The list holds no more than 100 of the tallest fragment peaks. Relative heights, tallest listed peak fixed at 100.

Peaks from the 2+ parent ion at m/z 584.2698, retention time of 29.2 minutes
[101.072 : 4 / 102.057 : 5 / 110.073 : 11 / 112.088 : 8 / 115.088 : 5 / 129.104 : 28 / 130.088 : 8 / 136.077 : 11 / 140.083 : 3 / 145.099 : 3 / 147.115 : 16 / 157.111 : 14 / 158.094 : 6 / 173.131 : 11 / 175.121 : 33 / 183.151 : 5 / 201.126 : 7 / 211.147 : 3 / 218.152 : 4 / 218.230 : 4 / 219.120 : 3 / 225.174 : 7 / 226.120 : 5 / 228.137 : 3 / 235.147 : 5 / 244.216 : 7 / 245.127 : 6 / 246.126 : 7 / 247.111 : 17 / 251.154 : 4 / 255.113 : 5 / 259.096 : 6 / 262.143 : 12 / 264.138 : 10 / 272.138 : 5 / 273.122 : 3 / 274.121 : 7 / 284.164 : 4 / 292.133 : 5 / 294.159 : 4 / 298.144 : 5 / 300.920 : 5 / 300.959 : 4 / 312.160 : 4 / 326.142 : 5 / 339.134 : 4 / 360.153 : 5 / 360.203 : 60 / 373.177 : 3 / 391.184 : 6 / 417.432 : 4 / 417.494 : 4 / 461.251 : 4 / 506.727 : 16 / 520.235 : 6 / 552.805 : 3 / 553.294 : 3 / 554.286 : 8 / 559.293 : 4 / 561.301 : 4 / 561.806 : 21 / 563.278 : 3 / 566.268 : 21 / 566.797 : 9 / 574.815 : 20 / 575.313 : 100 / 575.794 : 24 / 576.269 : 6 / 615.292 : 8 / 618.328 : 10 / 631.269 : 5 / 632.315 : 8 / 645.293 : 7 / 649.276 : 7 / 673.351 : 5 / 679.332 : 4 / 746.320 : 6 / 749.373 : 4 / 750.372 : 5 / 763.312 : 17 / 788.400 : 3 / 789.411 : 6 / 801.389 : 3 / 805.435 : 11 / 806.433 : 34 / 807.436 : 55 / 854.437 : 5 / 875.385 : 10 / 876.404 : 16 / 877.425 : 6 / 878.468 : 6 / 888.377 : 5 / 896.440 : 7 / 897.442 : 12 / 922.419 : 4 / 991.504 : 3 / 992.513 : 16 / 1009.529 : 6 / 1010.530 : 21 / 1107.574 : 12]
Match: QYLNEEEDK - probable, 90%
Modifications: none
Formula: C49H74N12O21
Matched intensity: 16%
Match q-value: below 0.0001
Annotated peaks: 129.104 = y1-H2O, 763.312 = y6, 876.404 = y7, 147.115 = y1, 262.143 = y2, 136.077 = imm(Y), 264.138 = a2, 130.088 = y1-NH3, 649.276 = y5, 274.121 = b2-H2O, 520.235 = y4, 391.184 = y3, 292.133 = b2, 888.377 = b7-H2O, 102.057 = imm(E), 101.072 = a1, 373.177 = y3-H2O

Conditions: Peptides were generated by digestion with trypsin. Instrument = Q Exactive HF-X; fragmentation = HCD.